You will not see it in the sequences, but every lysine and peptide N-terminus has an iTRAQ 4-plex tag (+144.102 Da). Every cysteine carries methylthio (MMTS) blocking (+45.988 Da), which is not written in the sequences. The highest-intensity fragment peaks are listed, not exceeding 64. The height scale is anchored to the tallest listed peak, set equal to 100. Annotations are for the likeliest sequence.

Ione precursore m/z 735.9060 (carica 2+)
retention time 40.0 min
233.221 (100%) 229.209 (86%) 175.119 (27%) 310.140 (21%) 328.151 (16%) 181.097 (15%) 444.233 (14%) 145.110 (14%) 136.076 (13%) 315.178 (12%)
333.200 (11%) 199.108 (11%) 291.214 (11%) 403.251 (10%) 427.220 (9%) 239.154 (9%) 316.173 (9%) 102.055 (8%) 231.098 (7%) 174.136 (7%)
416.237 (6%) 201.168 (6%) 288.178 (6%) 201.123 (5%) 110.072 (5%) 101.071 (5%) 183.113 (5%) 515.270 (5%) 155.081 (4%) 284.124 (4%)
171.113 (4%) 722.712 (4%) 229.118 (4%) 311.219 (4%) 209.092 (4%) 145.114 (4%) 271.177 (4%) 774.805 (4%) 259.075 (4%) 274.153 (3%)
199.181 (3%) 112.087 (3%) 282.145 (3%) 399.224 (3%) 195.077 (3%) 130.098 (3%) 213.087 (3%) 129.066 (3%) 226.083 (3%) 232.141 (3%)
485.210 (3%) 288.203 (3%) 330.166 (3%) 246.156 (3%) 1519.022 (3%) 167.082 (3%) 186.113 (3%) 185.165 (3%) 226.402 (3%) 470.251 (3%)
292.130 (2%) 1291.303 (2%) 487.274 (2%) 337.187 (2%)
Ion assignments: immonium Q (101.07), immonium E (102.06), immonium R-NH3 (112.09), intact tag (145.11), a1 (174.14), y1 (175.12), y2-NH3 (271.18), a2 (288.18), y2 (288.20), b2 (316.17), a3 (416.24), b3 (444.23), a4 (487.27), b4 (515.27)
Interpretation: GNQAEPTEVIIR
Estimated confidence: 90%
Elemental formula: C60[13C]3H107N18[15N]O21; Monoisotopic mass: 1469.7960 Da; Mass error: +1.0 ppm; Matched intensity: 20%; Protein match: 480-kDa ankyrinG (Ank3, W6PPR4); Protein's organism: Mus musculus

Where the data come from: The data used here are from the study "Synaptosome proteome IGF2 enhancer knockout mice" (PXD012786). Sample: Mus musculus. Sample conditions: strain: 129S1 background; material: striatal synaptosomes; itraq channels: wild type and Igf2 enhancer knockout striatum pools. Enzyme used for proteolysis: trypsin. The experiment used Q Exactive as its mass spectrometer.